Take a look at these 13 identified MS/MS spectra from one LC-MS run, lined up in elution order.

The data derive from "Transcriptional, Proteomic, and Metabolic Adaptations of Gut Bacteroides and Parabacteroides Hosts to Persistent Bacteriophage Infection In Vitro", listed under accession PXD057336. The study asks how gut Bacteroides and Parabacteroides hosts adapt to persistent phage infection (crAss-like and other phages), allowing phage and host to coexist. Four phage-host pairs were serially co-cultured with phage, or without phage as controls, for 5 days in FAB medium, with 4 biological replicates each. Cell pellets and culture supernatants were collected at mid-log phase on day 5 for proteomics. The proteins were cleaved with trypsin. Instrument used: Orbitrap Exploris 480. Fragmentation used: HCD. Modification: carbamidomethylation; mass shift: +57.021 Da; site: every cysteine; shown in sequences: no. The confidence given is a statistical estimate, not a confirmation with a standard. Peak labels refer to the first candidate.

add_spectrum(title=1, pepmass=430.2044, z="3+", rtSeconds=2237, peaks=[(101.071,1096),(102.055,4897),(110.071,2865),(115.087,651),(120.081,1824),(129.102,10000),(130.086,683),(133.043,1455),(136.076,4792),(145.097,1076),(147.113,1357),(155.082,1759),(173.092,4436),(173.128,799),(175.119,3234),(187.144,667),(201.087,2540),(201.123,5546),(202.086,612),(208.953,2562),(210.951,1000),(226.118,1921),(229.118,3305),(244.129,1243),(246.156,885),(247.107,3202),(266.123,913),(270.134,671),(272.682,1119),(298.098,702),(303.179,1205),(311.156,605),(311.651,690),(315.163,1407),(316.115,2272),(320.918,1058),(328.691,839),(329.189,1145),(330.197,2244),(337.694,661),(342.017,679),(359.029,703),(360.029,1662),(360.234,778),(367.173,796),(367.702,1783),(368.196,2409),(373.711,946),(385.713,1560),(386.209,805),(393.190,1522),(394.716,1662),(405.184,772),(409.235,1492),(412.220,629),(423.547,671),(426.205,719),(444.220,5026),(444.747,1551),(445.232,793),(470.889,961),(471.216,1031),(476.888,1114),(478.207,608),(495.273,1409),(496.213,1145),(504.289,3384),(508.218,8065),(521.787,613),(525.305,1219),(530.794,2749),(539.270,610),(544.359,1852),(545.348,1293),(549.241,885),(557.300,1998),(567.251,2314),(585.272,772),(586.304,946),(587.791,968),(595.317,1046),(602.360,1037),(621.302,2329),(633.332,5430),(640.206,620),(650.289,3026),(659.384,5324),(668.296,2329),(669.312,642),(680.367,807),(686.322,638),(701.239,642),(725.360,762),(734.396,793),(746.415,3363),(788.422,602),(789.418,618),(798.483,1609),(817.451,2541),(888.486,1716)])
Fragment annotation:
y4	508.218
y4-CH4SO	444.220
Imm-E	102.055
y1	175.119
b7-H2O	650.289
Imm-H	110.071
y5	621.302
b7	668.296
b6	567.251
y5-CH4SO	557.300
y3	393.190
b5	496.213
a2	101.071
b3	266.123
y2	246.156
b6-H2O	549.241
b4	367.173
b5-H2O	478.207
y5++	311.156
Shortlist:
1. AGHTEATIDM(+15.99)AR	0.99
Likely interfering peptide: VEATAAIEGSGKR, charge 3, m/z 430.23; its peaks: b2 229.118, y3 360.234, y5 504.289, y6 633.332, y7 746.415, y8 817.451, y9 888.486

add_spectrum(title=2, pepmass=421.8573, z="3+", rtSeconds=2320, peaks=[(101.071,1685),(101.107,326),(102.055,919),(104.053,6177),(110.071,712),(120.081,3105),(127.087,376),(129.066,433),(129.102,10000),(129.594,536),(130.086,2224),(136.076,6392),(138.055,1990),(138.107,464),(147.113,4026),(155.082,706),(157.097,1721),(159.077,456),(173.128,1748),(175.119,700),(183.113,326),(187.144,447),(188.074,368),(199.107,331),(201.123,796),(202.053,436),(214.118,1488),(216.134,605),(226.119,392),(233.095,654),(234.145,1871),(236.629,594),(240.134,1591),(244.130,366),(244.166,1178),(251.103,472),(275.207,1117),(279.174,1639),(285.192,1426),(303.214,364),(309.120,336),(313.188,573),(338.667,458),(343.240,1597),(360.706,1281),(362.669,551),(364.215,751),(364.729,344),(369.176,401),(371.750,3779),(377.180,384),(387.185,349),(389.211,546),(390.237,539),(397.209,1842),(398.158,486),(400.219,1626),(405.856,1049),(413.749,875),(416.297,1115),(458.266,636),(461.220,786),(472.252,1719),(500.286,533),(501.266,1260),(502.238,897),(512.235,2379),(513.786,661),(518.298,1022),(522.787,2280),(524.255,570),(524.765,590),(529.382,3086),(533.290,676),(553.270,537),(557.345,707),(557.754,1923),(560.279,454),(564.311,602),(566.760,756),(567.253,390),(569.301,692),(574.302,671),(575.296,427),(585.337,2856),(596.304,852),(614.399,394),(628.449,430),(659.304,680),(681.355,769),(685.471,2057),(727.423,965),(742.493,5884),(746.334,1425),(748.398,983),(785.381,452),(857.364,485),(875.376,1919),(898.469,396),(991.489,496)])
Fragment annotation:
y1-H2O	129.102
Imm-Y	136.076
Imm-M	104.053
y1	147.113
Imm-F	120.081
y4	512.235
y1-NH3	130.086
y9-H2O++	557.754
y7	875.376
y2	234.145
y3	397.209
y6	746.334
Imm-E	102.055
y8++	502.238
y9++	566.760
y5	659.304
a2	233.095
y2-H2O	216.134
y7-H2O	857.364
b4-NH3++	251.103
internal-EKE-H2O	369.176
internal-EKE	387.185
y3++	199.107
Imm-K	101.107
Shortlist:
1. MEKESFDYSK	0.99
Likely interfering peptide: VGGVILRK, charge 2, m/z 421.28; its peaks: b2 157.097, b3 214.118, y2 303.214, b4 313.188, y3 416.297, y4 529.382, y5 628.449, y6 685.471, y7 742.493

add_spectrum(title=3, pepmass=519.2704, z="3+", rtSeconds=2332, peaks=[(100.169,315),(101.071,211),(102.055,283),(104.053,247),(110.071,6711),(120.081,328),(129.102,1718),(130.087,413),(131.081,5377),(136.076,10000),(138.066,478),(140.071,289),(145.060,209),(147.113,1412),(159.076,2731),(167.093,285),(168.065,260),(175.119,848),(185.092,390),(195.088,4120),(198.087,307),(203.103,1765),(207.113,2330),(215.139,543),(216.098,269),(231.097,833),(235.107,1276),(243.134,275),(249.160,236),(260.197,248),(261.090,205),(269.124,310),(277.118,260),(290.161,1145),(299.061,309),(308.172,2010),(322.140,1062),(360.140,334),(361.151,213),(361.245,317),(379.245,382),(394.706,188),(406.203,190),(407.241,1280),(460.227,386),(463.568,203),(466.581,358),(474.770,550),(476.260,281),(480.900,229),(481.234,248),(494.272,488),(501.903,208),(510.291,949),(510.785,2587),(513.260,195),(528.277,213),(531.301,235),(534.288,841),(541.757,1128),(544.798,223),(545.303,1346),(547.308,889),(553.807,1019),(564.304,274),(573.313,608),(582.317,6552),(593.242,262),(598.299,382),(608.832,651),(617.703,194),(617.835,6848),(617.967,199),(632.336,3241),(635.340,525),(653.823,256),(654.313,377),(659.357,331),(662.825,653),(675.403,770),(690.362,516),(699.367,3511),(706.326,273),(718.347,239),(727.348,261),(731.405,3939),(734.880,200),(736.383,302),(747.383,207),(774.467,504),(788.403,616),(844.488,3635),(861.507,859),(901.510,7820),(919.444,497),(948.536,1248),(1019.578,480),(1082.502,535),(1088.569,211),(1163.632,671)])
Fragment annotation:
Imm-Y	136.076
y13++	617.835
y12++	582.317
a2	131.081
y14++	699.367
b2	159.076
internal-AY-CO	207.113
internal-ET-CO	203.103
y1-H2O	129.102
y1	147.113
internal-AY	235.107
y9	948.536
b3	322.140
y11++	553.807
y10++	510.291
y5	547.308
y8	861.507
internal-ET	231.097
y6	675.403
y12	1163.632
y13-H2O++	608.832
y12-H2O++	573.313
y9++	474.770
internal-TL	215.139
y14-H2O++	690.362
y7	774.467
y10	1019.578
y1-NH3	130.087
y14+++	466.581
y3	361.245
internal-AGS-H2O	198.087
Imm-E	102.055
internal-AGS	216.098
y2	260.197
y11-H2O++	544.798
internal-GS	145.060
y15++	734.880
Shortlist:
1. SAYAGSASSVKGETLK	0.99
Likely interfering peptide: HGLVSPSSVR, charge 2, m/z 519.79; its peaks: y1 175.119, b2 195.088, b3 308.172, b4 407.241, b5 494.272, y5 545.303, y6 632.336, y7 731.405, y8 844.488, y9 901.510

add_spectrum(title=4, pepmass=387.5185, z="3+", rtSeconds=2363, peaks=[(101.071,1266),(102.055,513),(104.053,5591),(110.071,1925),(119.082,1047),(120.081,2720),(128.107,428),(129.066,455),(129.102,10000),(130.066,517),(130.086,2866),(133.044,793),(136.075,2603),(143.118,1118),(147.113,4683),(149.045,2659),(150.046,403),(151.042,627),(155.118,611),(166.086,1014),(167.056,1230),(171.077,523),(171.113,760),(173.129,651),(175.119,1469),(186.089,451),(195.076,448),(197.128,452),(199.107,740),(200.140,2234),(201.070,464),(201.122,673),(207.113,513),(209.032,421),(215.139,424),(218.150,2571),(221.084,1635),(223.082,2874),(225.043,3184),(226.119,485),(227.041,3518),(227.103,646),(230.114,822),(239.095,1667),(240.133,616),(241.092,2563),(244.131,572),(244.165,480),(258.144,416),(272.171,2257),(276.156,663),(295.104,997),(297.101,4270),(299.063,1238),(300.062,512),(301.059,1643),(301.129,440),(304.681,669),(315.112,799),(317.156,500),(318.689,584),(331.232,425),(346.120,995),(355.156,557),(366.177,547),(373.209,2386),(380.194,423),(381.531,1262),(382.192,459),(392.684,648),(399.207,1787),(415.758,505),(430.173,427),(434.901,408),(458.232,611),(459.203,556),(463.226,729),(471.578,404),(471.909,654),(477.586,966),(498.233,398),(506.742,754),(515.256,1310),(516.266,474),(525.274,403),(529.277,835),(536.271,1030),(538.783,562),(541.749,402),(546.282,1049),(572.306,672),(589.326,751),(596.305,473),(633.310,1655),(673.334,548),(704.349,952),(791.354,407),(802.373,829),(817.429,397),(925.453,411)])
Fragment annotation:
y1-H2O	129.102
Imm-M	104.053
y1	147.113
y1-NH3	130.086
Imm-Y	136.075
y3	373.209
Imm-H	110.071
y8++	515.256
y4	536.271
y6	802.373
y8-NH3++	506.742
y2	276.156
y6-H2O++	392.684
y7++	458.232
y5	673.334
y2-NH3++	130.066
Imm-E	102.055
internal-EHY	430.173
internal-IEH	380.194
y2-H2O	258.144
Shortlist:
1. MNIEHYPEK	0.99

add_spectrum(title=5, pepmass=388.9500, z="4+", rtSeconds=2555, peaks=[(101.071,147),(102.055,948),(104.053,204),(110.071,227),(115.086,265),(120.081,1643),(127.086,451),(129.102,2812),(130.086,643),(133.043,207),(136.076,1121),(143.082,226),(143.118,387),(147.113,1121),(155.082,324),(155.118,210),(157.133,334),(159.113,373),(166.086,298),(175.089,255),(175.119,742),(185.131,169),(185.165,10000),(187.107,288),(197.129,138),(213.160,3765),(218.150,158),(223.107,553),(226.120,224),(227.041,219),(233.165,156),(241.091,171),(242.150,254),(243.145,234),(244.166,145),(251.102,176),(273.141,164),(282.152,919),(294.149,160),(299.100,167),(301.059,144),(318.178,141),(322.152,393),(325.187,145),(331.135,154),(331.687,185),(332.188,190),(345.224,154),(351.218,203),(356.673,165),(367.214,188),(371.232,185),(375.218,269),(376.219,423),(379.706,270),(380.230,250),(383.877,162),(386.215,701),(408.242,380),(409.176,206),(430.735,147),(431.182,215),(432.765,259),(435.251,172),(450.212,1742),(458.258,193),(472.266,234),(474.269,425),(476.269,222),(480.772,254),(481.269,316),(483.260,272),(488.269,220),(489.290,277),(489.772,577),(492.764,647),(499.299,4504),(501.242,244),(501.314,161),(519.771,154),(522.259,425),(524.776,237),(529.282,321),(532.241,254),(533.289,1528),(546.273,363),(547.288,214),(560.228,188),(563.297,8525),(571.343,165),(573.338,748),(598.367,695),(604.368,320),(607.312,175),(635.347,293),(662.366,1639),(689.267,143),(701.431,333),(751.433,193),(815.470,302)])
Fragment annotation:
y1-H2O	129.102
Imm-F	120.081
y1	147.113
Imm-E	102.055
y1-NH3	130.086
y6++	376.219
y5	604.368
y7++	432.765
y4	476.269
b3	431.182
a1	133.043
y4-H2O	458.258
y6	751.433
y6-H2O++	367.214
b4	560.228
b5	689.267
Shortlist:
1. CRNEELFKETVK	0.90
Likely interfering peptide: VSYNKVELGR, charge 3, m/z 388.88; its peaks: y1 175.119, b2 187.107, y3 345.224, y4 474.269, y5 573.338, y6 701.431, y7 815.470

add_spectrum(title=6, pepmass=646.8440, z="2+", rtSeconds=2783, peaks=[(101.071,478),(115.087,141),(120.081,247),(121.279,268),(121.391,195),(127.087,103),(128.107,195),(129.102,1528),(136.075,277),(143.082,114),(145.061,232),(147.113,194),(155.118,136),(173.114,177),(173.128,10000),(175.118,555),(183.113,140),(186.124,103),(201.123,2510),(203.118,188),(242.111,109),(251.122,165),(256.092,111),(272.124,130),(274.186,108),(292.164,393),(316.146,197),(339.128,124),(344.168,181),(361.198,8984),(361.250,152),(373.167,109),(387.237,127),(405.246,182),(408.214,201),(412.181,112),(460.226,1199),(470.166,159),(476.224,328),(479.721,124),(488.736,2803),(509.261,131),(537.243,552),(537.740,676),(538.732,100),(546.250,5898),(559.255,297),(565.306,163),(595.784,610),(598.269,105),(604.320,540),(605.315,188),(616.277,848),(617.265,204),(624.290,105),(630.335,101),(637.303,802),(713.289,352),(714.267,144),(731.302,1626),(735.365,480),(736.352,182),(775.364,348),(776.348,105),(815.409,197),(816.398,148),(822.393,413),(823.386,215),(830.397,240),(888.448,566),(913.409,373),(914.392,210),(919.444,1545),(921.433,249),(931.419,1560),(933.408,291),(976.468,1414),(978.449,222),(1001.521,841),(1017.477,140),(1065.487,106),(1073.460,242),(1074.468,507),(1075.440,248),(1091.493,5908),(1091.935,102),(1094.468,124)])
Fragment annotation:
y8	1001.521
y7	888.448
y1	175.118
b2	292.164
y6	775.364
Imm-Y	136.075
b3	405.246
y9++	565.306
b3-H2O	387.237
y2	274.186
Shortlist:
1. YKLIEENEVR	0.90

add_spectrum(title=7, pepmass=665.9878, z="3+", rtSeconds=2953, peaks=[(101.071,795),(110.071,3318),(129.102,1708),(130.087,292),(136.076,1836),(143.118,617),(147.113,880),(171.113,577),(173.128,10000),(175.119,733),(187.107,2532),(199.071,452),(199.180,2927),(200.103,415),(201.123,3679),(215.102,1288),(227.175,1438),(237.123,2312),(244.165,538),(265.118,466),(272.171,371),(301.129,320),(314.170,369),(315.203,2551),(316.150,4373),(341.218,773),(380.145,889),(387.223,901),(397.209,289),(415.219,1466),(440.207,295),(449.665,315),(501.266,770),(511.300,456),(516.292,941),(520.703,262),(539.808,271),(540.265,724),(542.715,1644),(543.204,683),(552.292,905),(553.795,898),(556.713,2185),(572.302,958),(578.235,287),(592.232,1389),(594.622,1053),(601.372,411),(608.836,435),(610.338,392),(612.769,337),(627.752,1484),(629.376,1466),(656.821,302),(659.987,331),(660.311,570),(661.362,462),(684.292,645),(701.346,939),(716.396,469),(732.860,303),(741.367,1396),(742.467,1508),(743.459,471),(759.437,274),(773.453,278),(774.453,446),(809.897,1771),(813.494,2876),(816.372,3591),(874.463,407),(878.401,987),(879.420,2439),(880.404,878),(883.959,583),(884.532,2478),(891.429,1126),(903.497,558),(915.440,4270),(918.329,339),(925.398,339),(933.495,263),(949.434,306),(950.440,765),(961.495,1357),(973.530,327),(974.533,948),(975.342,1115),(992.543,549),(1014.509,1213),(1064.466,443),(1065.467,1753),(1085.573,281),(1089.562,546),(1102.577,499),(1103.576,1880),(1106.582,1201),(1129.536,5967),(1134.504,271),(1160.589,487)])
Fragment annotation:
Imm-H	110.071
y7	813.494
a2	187.107
y8	884.532
b9++	556.713
Imm-Y	136.076
y14++	809.897
y6	742.467
b11++	627.752
y5	629.376
y13++	741.367
b10++	592.232
b2	215.102
y15++	891.429
y15+++	594.622
y4	516.292
Imm-Q	101.071
internal-LIN	341.218
y1	175.119
y14+++	540.265
b12++	684.292
prec-NH3+++	660.311
y9++	511.300
b7	918.329
prec-H2O+++	659.987
y13-NH3++	732.860
y10++	539.808
Shortlist:
1. DVYHCNEGHAALINVQR	0.99
Likely interfering peptide: TVDVVDEAGEPAK, charge 2, m/z 665.33; its peaks: y1 147.113, b2 201.123, y3 315.203, b3 316.150, b4 415.219, y5 501.266, y6 572.302, y7 701.346, y8 816.372, y9 915.440, y10 1014.509, y11 1129.536

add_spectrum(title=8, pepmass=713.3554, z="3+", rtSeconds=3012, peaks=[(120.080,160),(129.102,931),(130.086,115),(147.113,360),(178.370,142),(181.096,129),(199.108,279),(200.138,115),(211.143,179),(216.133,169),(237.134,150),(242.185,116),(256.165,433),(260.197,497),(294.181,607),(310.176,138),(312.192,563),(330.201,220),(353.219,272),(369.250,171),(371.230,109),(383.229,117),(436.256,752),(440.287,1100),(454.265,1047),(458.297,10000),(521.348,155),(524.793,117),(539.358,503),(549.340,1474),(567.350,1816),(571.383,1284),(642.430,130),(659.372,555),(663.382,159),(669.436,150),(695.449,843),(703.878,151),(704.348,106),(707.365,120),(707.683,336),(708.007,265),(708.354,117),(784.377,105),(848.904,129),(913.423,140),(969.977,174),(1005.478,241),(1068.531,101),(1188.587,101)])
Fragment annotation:
y1-H2O	129.102
y6	659.372
y2	260.197
y1	147.113
prec-NH3+++	707.683
y18++	1005.478
y3-NH3	330.201
Imm-F	120.080
y16++	913.423
y15++	848.904
y9++	524.793
y2-H2O	242.185
b2	200.138
y1-NH3	130.086
y14++	784.377
Shortlist:
1. KALEEMEGSDNFKPNTSIK	0.90
Source protein: Chaperone protein DnaJ (dnaJ, A0A412XUR8); Location: 363-381

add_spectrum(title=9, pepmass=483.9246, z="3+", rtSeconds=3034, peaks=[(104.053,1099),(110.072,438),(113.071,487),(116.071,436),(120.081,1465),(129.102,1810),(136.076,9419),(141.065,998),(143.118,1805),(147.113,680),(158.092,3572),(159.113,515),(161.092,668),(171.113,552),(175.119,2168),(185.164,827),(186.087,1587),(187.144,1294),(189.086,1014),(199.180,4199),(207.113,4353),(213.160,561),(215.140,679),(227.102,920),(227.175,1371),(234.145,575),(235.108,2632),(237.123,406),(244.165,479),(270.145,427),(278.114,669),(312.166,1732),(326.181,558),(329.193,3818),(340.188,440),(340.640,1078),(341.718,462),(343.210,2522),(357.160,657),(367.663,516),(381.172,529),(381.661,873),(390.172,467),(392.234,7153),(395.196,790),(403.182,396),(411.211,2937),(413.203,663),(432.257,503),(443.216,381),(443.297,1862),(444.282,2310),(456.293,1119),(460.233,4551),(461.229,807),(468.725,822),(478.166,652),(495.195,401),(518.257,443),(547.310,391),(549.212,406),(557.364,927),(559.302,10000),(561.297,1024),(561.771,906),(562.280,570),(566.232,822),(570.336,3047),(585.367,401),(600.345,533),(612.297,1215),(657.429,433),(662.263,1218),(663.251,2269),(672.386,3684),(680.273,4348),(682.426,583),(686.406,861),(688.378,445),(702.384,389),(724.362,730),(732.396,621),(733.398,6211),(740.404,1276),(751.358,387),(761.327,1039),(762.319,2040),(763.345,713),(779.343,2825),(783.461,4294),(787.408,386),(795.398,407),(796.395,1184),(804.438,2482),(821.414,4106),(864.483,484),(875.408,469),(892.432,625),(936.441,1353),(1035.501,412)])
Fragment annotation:
Imm-Y	136.076
a2	199.180
y6	821.414
y1-NH3	158.092
y6++	411.211
y1	175.119
b2	227.175
y7	936.441
y10++	612.297
y4	561.297
y9++	561.771
y7++	468.725
y5	724.362
y3	432.257
y8++	518.257
y8	1035.501
internal-TSVD	403.182
Shortlist:
1. LLTSVDPYEKER	0.99
Likely interfering peptide: QHNDANVLVMPGR, charge 3, m/z 484.24; its peaks: y3 329.193, y4 460.233, b4 495.195, y5 559.302, b5 566.232, y6 672.386, b6 680.273, b7 779.343, b8 892.432

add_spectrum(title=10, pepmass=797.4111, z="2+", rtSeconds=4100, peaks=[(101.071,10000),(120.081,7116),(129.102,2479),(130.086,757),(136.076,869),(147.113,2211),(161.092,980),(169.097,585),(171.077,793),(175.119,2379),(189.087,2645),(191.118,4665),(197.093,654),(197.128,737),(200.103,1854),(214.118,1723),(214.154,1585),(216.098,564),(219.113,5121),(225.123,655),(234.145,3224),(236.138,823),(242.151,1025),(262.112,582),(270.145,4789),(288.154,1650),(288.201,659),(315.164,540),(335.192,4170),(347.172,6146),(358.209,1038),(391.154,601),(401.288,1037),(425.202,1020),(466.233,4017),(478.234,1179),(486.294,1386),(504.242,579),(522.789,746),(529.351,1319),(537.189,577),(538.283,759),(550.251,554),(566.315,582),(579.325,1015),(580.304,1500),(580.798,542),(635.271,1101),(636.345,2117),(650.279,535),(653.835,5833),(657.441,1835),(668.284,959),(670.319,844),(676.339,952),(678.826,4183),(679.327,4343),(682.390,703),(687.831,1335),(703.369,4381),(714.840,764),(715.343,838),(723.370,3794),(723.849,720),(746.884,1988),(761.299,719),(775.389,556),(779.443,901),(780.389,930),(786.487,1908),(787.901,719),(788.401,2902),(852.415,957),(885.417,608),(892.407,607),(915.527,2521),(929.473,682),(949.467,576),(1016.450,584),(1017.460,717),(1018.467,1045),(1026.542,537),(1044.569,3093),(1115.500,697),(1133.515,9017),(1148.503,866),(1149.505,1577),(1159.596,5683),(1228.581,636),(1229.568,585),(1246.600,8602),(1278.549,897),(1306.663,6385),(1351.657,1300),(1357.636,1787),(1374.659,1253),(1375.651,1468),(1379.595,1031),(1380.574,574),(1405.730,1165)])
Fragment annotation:
Imm-Q	101.071
Imm-F	120.081
y10	1306.663
y10++	653.835
y9	1159.596
b3-H2O	270.145
y11++	703.369
y8	1044.569
prec-H2O++	788.401
b2	189.087
y7	915.527
y1	175.119
y12++	746.884
y6	786.487
y5	657.441
b3	288.154
y9++	580.304
y4	529.351
y11	1405.730
y3	401.288
a2	161.092
b2-H2O	171.077
y8++	522.789
y2	288.201
b5	550.251
Shortlist:
1. TSVFDEEEKQLLR	0.99

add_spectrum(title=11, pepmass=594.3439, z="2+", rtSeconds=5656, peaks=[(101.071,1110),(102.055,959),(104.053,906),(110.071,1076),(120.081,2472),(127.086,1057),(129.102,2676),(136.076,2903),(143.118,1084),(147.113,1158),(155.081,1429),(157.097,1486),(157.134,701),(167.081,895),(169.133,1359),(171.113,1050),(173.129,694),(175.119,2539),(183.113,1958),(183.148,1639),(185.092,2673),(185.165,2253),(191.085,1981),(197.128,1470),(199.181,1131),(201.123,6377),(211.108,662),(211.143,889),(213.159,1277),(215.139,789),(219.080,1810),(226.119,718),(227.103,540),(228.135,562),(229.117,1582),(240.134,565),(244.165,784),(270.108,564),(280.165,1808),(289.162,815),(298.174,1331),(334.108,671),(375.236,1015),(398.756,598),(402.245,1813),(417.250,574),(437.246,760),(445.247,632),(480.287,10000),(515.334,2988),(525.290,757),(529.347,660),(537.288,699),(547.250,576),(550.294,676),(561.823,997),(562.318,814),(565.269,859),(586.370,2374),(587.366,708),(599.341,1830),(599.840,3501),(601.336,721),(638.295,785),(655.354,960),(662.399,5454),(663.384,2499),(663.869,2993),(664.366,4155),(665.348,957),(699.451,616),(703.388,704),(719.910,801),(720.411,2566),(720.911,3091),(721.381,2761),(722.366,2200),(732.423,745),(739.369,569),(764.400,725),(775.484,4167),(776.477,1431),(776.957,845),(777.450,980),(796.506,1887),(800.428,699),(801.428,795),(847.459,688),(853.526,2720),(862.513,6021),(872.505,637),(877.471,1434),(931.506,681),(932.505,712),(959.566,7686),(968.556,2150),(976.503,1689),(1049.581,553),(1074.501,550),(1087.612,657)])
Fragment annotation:
y8++	480.287
y8	959.566
a2	201.123
y7	862.513
y5	662.399
y6	775.484
y4	515.334
y1	175.119
Imm-F	120.081
y3	402.245
b2	229.117
a3	298.174
a1	102.055
y2	289.162
b2-H2O	211.108
internal-PSLF	445.247
Shortlist:
1. EVPSLFLINR	0.99

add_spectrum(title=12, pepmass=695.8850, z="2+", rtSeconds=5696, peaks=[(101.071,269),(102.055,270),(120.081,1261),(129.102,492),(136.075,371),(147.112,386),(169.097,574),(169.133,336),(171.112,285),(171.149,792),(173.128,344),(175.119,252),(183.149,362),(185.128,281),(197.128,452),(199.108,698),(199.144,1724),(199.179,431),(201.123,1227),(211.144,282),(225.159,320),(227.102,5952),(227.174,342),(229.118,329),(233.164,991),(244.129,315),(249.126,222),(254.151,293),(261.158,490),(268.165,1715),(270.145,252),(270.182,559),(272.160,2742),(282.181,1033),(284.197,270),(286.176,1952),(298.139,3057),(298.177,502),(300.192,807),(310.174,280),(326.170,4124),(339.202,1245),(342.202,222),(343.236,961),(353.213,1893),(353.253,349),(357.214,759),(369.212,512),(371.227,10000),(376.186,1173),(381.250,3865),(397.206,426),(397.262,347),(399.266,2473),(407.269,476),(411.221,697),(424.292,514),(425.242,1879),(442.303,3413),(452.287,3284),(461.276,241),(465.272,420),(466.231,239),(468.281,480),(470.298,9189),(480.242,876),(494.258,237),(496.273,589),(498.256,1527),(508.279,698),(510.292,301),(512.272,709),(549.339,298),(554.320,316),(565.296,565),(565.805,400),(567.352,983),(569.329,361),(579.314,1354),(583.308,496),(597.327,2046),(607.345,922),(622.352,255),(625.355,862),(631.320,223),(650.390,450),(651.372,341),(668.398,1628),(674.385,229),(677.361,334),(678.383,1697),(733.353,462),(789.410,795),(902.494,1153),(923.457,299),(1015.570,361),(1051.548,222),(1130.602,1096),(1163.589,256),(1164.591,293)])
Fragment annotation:
Imm-F	120.081
b3	376.186
y7	902.494
y9	1130.602
a2	233.164
y6	789.410
y1-H2O	129.102
b2	261.158
y9++	565.805
y1	147.112
y8	1015.570
Imm-E	102.055
y10++	622.352
y5	674.385
Shortlist:
1. FLDILDELREK	0.90

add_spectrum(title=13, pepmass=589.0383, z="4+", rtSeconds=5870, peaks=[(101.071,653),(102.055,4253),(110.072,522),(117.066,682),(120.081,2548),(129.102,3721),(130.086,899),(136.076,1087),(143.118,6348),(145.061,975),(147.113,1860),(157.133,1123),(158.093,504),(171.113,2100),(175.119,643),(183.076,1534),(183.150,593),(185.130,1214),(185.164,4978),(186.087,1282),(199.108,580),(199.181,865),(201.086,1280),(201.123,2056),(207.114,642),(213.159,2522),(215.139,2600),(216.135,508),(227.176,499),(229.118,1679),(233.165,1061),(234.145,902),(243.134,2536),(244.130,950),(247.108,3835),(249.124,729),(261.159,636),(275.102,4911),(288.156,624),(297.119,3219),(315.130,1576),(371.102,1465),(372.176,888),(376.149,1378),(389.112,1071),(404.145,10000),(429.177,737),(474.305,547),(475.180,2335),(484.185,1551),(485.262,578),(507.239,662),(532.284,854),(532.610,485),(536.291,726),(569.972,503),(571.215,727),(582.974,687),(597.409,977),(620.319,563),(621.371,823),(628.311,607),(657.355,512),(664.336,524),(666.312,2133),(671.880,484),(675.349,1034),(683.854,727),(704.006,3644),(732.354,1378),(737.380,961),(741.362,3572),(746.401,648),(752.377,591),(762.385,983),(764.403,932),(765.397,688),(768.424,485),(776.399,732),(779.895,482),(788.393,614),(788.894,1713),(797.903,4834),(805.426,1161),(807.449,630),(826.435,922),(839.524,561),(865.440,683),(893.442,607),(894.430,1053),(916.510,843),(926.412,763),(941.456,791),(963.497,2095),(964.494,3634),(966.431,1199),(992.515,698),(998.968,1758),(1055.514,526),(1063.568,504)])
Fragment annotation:
Imm-E	102.055
y1-H2O	129.102
y18+++	704.006
y17+++	666.312
y1	147.113
y17++	998.968
y8	894.430
b2	145.061
b3	244.130
y14++	826.435
y2	234.145
y1-NH3	130.086
y16++	941.456
a2	117.066
y18++	1055.514
y6	664.336
a3	216.135
Shortlist:
1. SGVIDDDVCKKIEETADLMSK	0.90
Source protein: ATP synthase subunit alpha (atpA, A0A6N2U709); Location: 504-524